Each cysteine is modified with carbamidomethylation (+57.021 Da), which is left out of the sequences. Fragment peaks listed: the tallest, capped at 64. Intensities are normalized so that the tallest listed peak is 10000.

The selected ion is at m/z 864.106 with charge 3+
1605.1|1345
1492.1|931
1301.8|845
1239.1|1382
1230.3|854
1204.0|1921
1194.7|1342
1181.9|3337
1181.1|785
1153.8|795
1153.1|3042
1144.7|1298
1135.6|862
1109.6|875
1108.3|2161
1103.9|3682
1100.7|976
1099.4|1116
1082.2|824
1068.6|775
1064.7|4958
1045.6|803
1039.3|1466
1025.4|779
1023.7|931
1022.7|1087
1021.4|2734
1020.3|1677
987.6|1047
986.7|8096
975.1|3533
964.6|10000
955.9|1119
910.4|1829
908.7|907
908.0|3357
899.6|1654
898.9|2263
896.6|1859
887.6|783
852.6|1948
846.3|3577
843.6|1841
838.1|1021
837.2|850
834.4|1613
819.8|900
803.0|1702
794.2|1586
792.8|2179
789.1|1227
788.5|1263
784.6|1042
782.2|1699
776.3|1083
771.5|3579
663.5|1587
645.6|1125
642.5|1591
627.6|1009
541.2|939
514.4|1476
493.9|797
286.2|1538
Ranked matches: {"IDFSSILETFK[+8.0142]DSLSQEQEVTR[+10.0083]": "99%"}
PTMs: a heavy SILAC label on K11 and a heavy SILAC label on R22
Molecular formula: C100[13C]12H178N22[15N]6O41
Monoisotopic mass: 2589.2929 Da
Intensity explained: 70%
Cleavages seen: 18 of 21
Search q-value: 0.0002
Peak annotations:
286.2  y2
493.9  y8(2+)
514.4  y4
642.5  y5
645.6  b11(2+) or b6-18
663.5  b6
771.5  y6
788.5  y20(3+)
794.2  b14-18(2+)
803.0  b14(2+)
843.6  y14(2+)
846.3  b15(2+)
887.6  b8-18
899.6  y7
908.0  y15(2+)
964.6  y16(2+)
975.1  b17(2+)
986.7  y8
987.6  y8 iso1
1021.4  y17(2+)
1039.3  b18(2+)
1064.7  y18(2+)
1099.4  y19-18(2+)
1103.9  b19(2+)
1108.3  y19(2+)
1135.6  b10-18
1153.1  b20(2+)
1153.8  b10
1181.9  y20(2+)
1194.7  b21-18(2+)
1204.0  b21(2+)
1230.3  y21-18(2+)
1239.1  y21(2+)
1301.8  y11
1605.1  b14

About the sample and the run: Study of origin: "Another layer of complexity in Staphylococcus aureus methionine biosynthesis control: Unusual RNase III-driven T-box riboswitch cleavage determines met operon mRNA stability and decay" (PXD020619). The sample analysed here came from Staphylococcus aureus subsp. aureus str. Newman. Proteolysis was carried out with trypsin. Acquired with CID fragmentation. Fragments were measured at unit resolution, so match them within 0.5 m/z.